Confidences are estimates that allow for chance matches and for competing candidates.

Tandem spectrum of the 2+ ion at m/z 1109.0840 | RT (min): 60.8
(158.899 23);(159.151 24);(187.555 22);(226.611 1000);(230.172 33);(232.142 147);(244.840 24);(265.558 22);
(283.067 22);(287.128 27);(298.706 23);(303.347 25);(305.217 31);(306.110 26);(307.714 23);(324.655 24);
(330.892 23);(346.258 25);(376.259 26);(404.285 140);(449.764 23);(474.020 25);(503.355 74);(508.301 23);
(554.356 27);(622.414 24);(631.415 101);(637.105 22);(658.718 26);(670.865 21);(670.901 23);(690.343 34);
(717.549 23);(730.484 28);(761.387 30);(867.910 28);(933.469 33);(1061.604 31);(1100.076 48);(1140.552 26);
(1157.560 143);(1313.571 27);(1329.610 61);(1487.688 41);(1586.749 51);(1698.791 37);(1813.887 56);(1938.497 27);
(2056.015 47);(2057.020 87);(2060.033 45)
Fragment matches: 232.142 -> y(2); 690.343 -> y(6); 761.387 -> y(7); 933.469 -> y(9); 1157.560 -> y(11); 1329.610 -> y(13); 1487.688 -> y(15); 1586.749 -> y(16); 1813.887 -> y(18); 404.285 -> b(1); 503.355 -> b(2); 631.415 -> b(3); 730.484 -> b(4); 1100.076 -> parent-H2O++; 305.217 -> tag ion
Proposed peptide: (tmtpro)-VVQVSAGDSHTAALTEDGR (very strong)
Modifications: a TMTpro tag on the N-terminus
Formula: C86[13C]7H154N26[15N]2O34
Calculated monoisotopic mass: 2216.1358 Da
Mass error: +8.0 ppm
Backbone bonds with an ion: 10 of 18
Observed mass: 2216.153 Da

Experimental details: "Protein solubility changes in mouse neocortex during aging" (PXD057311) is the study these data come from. Sample species: Mus musculus. Experimental condition: run type: fraction series; material: neocortex; fraction: basic pH fraction 54. Enzymatic digestion was performed using trypsin. Fragmentation: HCD; instrument: Orbitrap Exploris 480.